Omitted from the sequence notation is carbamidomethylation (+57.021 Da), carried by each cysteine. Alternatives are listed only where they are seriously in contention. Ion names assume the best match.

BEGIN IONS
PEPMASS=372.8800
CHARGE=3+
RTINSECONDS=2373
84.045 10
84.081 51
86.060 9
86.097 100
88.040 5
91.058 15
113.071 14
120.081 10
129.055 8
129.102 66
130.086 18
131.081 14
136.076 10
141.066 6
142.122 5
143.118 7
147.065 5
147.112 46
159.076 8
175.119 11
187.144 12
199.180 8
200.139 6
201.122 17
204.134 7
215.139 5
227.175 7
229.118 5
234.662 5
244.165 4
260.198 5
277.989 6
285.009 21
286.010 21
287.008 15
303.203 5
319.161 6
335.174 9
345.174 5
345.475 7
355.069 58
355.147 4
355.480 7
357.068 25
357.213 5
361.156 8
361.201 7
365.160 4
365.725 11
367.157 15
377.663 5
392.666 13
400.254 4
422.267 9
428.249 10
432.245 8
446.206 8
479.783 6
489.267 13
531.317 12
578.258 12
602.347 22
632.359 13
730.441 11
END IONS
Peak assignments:
y1	147.112
y3	303.203
y4	432.245
y5	489.267
y6	602.347
y7	730.441
y7 2+	365.725
y8 2+	422.267
y9 2+	479.783
b2	159.076
y1-H2O	129.102
y1-NH3	130.086
y7-NH3 2+	357.213
b2-H2O	141.066
a2	131.081
KLGE internal	428.249
immonium E-H2O	84.045
immonium K-NH3	84.081
immonium L/I	86.097
immonium D	88.040
Interpretation: GTDIKLGEGVK
Confidence: secure, 99%
Modified residues: none
Formula: C48H85N13O17
Monoisotopic mass: 1115.6186 Da
Intensity explained: 48%
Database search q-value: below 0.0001
From protein: Protein translocase subunit SecA (secA, A0ABM5M1H7)
Taxon: Bacillus atrophaeus
Neutral mass: 1115.618 Da
Residues the ladder does not order: G1-T2, G9-V10

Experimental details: Source species: Bacillus atrophaeus ATCC 9372. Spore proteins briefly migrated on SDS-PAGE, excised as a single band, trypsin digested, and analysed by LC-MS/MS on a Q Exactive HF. The sample: strain: ATCC 9372; material: spores; extract: SDS-PAGE single band, trypsin digest. Proteins were proteolysed with trypsin. MS instrument: Q Exactive HF.